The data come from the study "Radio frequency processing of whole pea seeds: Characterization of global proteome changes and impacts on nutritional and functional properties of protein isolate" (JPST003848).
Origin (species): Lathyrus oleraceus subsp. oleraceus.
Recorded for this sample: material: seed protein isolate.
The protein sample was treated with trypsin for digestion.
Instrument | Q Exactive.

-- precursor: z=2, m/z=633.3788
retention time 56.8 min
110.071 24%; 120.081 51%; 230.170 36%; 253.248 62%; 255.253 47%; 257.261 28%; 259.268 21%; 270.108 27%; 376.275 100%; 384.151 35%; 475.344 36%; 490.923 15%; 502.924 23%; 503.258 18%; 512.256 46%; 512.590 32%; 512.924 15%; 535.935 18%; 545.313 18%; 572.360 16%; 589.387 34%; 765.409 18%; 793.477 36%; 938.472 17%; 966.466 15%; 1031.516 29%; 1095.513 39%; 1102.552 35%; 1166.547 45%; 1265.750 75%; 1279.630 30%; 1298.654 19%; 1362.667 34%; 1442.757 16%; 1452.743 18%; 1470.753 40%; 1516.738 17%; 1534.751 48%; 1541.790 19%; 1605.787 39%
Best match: (+229.16)-DLVDFAK(+229.16)
P(correct): 0.50
Close rivals: (+229.16)-GWGFRGK(+229.16) [0.05]; another sequence or form [0.45]
Fragment assignments (top candidate): 376.275 y(1) | 1265.750 parent | 120.081 imm F | 230.170 intact tag